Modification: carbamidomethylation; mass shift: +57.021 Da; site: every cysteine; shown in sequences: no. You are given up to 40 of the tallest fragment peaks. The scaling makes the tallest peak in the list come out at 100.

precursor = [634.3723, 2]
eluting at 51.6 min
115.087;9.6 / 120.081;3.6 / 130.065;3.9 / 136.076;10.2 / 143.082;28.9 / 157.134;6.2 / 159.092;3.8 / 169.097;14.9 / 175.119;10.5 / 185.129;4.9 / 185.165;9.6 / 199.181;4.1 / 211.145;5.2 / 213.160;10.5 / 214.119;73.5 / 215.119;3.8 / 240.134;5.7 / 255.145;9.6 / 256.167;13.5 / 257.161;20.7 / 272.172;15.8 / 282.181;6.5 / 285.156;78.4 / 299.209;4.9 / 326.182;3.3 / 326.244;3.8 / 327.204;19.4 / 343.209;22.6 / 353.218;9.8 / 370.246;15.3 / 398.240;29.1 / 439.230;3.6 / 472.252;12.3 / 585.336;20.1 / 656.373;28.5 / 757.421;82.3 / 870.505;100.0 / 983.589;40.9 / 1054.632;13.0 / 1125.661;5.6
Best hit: AAAAIITALEAPR (prob. 0.99)
Formula: C56H98N16O17 | Calculated mass: 1266.7296 Da | Mass error: +0.4 ppm | Matched intensity: 89% | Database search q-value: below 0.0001 | From protein: Short-chain oxidoreductase (FRAAL4427, Q0RHF9) | Protein positions: 217-229 | Taxon: Frankia alni
Marked peaks:
115.087;9.6 (a2) / 120.081;3.6 (unknown) / 130.065;3.9 (unknown) / 136.076;10.2 (unknown) / 143.082;28.9 (b2) / 157.134;6.2 (AI-CO internal) / 159.092;3.8 (unknown) / 169.097;14.9 (AP internal) / 175.119;10.5 (y1) / 185.129;4.9 (AI internal) / 185.165;9.6 (unknown) / 199.181;4.1 (unknown) / 211.145;5.2 (unknown) / 213.160;10.5 (unknown) / 214.119;73.5 (b3) / 215.119;3.8 (b3 isotope) / 240.134;5.7 (unknown) / 255.145;9.6 (y2-NH3) / 256.167;13.5 (AAI internal) / 257.161;20.7 (a4) / 272.172;15.8 (y2) / 282.181;6.5 (unknown) / 285.156;78.4 (b4) / 299.209;4.9 (unknown) / 326.182;3.3 (y3-NH3) / 326.244;3.8 (unknown) / 327.204;19.4 (AAAI internal) / 343.209;22.6 (y3) / 353.218;9.8 (unknown) / 370.246;15.3 (a5) / 398.240;29.1 (b5) / 439.230;3.6 (unknown) / 472.252;12.3 (y4) / 585.336;20.1 (y5) / 656.373;28.5 (y6) / 757.421;82.3 (y7) / 870.505;100.0 (y8) / 983.589;40.9 (y9) / 1054.632;13.0 (y10) / 1125.661;5.6 (y11)

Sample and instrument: The biological source of the sample is Frankia alni ACN14a. Digestion was done with trypsin. Instrument of acquisition: Q Exactive.